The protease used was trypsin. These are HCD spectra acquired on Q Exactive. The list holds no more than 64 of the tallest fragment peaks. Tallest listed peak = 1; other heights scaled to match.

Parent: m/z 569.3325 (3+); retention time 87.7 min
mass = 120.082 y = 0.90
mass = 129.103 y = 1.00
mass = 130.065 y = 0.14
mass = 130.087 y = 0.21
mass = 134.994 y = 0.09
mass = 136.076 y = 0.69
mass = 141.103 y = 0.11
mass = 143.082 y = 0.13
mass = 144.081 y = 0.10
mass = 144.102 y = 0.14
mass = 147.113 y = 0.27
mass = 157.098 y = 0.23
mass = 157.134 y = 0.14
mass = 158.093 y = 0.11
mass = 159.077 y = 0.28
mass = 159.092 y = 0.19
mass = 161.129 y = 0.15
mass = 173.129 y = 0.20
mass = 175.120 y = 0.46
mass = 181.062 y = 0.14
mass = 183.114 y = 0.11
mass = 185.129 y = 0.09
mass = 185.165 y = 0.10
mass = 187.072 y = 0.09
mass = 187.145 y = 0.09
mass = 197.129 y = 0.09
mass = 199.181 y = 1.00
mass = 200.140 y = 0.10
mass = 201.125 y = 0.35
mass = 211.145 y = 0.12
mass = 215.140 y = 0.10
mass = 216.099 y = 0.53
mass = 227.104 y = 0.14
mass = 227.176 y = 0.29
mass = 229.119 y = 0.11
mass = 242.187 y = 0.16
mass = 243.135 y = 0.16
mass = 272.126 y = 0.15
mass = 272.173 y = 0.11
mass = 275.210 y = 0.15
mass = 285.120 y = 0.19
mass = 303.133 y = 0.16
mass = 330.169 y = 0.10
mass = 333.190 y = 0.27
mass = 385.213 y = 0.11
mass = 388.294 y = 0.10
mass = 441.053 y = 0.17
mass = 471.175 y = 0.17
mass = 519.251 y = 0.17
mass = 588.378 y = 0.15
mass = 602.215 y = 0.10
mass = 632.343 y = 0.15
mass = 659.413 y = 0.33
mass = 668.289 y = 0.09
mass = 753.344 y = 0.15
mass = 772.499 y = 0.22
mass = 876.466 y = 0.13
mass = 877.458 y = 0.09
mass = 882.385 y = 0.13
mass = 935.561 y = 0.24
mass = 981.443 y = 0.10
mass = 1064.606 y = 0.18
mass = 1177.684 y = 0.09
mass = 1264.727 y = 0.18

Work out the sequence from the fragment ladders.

The uncharged mass of the precursor at m/z 569.3325 (3+) is 1704.976 Da.

The y ions, taken from the C-terminus, build up from water plus a proton (19.018):
y1 147.113: +128.095 = K
y2 275.210: +128.097 = K
y3 388.294: +113.084 = L/I
y5 588.378: +200.084 = perhaps A + E (order unknown)
y6 659.413: +71.035 = A
y7 772.499: +113.086 = L/I
y8 935.561: +163.062 = Y
y9 1064.606: +129.045 = E
y10 1177.684: +113.078 = L/I
y11 1264.727: +87.043 = S
Last y ion to MH+: 441.26 = residues not identified by this step

From these steps alone: {441.26}SLEYLA{200.084}LKK. L is written for L/I.

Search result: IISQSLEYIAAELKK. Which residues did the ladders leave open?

Gap 441.26 -> IISQ (441.259)
Gap 200.084 -> AE (200.080)
Whole peptide: calculated 1704.966 Da, measured 1704.976.

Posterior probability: 99%
Fragment matches: y1 at 147.113 | y2 at 275.210 | y3 at 388.294 | y5 at 588.378 | y6 at 659.413 | y7 at 772.499 | y8 at 935.561 | y9 at 1064.606 | y10 at 1177.684 | y11 at 1264.727 | b2 at 227.176 | y1-H2O at 129.103 | y1-NH3 at 130.087 | a2 at 199.181 | internal AAE at 272.126 | internal SQS-H2O at 285.120 | internal SQS at 303.133 | internal SLE at 330.169 | internal IAAE at 385.213 | Y immonium at 136.076